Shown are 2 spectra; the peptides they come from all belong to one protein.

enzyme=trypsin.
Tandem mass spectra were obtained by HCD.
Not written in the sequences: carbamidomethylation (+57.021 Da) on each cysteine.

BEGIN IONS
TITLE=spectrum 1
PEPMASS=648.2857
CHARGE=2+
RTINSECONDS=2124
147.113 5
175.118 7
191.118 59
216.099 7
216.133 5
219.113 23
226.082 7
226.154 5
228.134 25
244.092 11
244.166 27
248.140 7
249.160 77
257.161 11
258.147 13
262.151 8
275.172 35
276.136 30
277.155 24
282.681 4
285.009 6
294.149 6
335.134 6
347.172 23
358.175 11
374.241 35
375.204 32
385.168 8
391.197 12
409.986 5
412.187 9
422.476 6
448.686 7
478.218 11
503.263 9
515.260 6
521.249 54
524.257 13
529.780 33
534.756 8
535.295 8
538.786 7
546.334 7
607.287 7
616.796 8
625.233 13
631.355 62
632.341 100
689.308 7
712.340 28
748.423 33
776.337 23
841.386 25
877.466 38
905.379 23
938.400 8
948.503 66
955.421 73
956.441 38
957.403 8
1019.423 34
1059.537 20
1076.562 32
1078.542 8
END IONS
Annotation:
175.12 → y1
689.31 → y5
776.34 → y6
905.38 → y7
1019.42 → y8
277.16 → b2
391.20 → b3
524.26 → y4-CH4SO
712.34 → y6-CH4SO
955.42 → y8-CH4SO
957.40 → b8-NH3
249.16 → a2
Peptide: YLNESTHEM(ox)R
Estimated confidence: very strong, 98%

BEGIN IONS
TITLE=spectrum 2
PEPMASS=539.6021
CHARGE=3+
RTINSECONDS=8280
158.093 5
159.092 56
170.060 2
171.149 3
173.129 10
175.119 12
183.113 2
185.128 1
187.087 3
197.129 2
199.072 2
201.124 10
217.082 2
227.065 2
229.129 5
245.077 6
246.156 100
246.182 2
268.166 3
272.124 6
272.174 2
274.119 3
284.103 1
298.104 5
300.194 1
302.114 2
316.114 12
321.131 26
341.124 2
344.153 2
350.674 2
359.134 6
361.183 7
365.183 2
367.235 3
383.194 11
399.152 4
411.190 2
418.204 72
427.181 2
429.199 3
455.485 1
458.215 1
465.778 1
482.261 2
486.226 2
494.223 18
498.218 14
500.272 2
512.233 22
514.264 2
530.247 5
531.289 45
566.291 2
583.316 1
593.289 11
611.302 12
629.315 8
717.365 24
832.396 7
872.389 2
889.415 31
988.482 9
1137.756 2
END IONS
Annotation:
175.12 → y1
246.16 → y2
361.18 → y3
418.20 → y4
531.29 → y5
717.37 → y6
832.40 → y7
889.42 → y8
988.48 → y9
245.08 → b2
316.11 → b3
429.20 → b4
530.25 → b5
629.32 → b6
158.09 → y1-NH3
229.13 → y2-NH3
344.15 → y3-NH3
514.26 → y5-NH3
350.67 → y6-NH3^2
872.39 → y8-NH3
227.07 → b2-H2O
298.10 → b3-H2O
411.19 → b4-H2O
512.23 → b5-H2O
611.30 → b6-H2O
217.08 → a2
173.13 → internal TV-CO
183.11 → internal TV-H2O
185.13 → internal AL
201.12 → internal TV
272.12 → internal VGD
274.12 → internal DW-CO
300.19 → internal TVV
302.11 → internal DW
359.13 → internal GDW
159.09 → W immonium
Peptide: EDALTVVGDWLGDAR
Estimated confidence: very strong, 99%

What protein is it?
Fe(3+) dicitrate transport protein FecA (fecA, P13036, Escherichia coli).

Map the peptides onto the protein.
EDALTVVGDWLGDAR (112-126), YLNESTHEMR (443-452).

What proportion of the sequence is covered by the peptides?
25/774 residues (3%).